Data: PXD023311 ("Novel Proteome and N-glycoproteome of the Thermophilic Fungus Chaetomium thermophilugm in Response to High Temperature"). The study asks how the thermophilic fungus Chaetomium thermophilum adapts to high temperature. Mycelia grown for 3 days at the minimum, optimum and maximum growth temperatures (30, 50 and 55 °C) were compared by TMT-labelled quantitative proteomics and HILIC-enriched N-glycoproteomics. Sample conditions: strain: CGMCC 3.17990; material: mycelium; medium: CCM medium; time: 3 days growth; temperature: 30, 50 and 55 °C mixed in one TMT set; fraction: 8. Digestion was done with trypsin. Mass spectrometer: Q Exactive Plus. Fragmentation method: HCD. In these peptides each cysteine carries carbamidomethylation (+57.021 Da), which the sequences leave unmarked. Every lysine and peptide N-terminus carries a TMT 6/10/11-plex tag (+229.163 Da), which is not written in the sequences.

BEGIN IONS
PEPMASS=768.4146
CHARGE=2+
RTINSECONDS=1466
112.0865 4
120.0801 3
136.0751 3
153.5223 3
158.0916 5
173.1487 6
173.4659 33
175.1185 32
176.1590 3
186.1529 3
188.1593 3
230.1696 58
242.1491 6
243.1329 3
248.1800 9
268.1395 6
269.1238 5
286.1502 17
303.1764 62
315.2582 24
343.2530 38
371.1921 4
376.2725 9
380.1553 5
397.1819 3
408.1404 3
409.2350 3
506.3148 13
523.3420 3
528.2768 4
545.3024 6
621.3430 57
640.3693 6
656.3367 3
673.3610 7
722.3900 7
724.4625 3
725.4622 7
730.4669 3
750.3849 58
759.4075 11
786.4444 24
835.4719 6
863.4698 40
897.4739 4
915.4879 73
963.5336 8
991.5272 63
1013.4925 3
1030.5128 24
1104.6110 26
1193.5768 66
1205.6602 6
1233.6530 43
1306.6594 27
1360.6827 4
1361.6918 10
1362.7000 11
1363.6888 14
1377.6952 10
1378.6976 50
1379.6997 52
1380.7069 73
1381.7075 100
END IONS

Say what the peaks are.
y1 +R = 175.12, y2 +Q = 303.18, y4 +LE = 545.30, y5 +Q = 673.36, y6 +L = 786.44, y7 +E = 915.49, y8 +D = 1030.51, y9 +Y = 1193.58, b1 +L = 343.25, b2 +Y = 506.31, b3 +D = 621.34, b4 +E = 750.38, b5 +L = 863.47, b6 +Q = 991.53, b7 +L = 1104.61, b8 +E = 1233.65, y1-NH3 = 158.09, y2-NH3 = 286.15, y4-NH3 = 528.28, y5-NH3 = 656.34, y7-H2O = 897.47, y8-NH3 = 1013.49, a1 = 315.26, a4 = 722.39, a5 = 835.47, a6 = 963.53, a8 = 1205.66, parent-H2O++ = 759.41, internal LQ = 242.15, internal EL = 243.13, internal ELQ = 371.19, internal YDE = 408.14, imm R-NH3 = 112.09, imm Y = 136.08, whole tag = 230.17

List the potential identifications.
- LYDELQLEQR	0.99